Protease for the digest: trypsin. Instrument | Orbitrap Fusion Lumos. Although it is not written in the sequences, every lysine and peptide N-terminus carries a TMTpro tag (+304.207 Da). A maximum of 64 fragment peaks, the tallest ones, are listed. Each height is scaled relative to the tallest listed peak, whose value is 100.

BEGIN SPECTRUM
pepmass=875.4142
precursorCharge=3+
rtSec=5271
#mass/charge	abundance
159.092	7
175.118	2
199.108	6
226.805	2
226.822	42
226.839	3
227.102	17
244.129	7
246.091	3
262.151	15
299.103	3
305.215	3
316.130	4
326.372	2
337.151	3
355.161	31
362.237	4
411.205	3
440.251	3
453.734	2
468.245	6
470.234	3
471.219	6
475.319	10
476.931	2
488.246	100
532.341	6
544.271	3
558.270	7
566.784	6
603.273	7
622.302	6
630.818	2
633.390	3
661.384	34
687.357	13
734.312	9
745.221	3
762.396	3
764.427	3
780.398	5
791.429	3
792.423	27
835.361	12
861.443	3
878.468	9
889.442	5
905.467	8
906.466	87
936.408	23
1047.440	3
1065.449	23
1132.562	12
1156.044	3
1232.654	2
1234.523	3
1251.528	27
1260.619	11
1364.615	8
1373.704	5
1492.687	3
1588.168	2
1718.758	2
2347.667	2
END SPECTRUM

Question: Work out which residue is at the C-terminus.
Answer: R, that is, arginine.

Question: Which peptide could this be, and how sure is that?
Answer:
  GLGEMNPEQLWETTMDPESR (99%)

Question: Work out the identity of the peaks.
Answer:
- W immonium, 159.092
- y1, 175.118
- internal-PE-CO, 199.108
- internal-PE, 227.102
- internal-MN, 246.091
- y2, 262.151
- tag ion, 305.215
- internal-WE, 316.130
- internal-PEQ-H2O, 337.151
- internal-PEQ, 355.161
- b1, 362.237
- internal-PEQL, 468.245
- y4-H2O, 470.234
- y4-NH3, 471.219
- b2, 475.319
- y4, 488.246
- b3, 532.341
- y5, 603.273
- a4, 633.390
- b4, 661.384
- y6, 734.312
- a5, 764.427
- b5, 792.423
- y7, 835.361
- a6, 878.468
- b6-NH3, 889.442
- b6, 906.466
- y8, 936.408
- y9-H2O, 1047.440
- y9, 1065.449
- b8, 1132.562
- y10, 1251.528
- b9, 1260.619
- y11, 1364.615
- b10, 1373.704
- y14, 1718.758

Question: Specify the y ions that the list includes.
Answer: y1, y2, y4, y5, y6, y7, y8, y9, y10, y11 and y14.

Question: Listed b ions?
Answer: b1, b2, b3, b4, b5, b6, b8, b9 and b10.

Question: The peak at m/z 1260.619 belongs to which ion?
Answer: The ion observed at m/z 1260.619 is b9. It represents the first 9 residues (GLGEMNPEQ), charge 1+.

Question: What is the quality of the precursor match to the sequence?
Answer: A theoretical m/z of 875.4146 puts the error at -0.4 ppm.